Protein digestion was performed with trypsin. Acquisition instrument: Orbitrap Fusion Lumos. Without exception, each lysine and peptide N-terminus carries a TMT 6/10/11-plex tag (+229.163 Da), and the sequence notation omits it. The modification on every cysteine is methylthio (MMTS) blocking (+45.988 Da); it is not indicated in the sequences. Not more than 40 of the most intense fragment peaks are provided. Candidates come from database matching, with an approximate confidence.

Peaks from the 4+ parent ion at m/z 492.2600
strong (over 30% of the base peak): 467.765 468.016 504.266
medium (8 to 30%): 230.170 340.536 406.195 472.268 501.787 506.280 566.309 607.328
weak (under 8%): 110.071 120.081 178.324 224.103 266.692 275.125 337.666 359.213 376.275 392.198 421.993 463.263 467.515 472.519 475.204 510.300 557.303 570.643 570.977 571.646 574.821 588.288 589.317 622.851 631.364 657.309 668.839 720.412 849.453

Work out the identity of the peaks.
120.081 [immonium F]; 230.170 [cleaved tag]; 266.692 [y2²⁺]; 359.213 [b1]; 376.275 [y1]; 467.765 [parent-H3PO4⁴⁺]; 468.016 [parent-H3PO4⁴⁺ M+1]; 506.280 [b2]; 510.300 [y6-H3PO4²⁺]; 574.821 [y7-H3PO4²⁺]; 589.317 [b3-H2O]; 607.328 [b3]; 631.364 [y8-H3PO4²⁺]; 668.839 [b9-H3PO4²⁺]; 720.412 [b4]; 849.453 [b5]

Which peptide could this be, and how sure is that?
  EFTLEFS[Phospho]RDRK (confidence 0.99)

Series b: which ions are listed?
b1, b2, b3, b4 and b5.

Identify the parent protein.
Sarcoplasmic/endoplasmic reticulum calcium ATPase 1 (Atp2a1, Q8R429), residues 482 to 492 (not unique: other genes encoding it, 2).

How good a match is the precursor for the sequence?
Calculated m/z 492.2604 implies an error of -0.9 ppm.

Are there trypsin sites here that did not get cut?
The peptide has 2, after R8 and R10.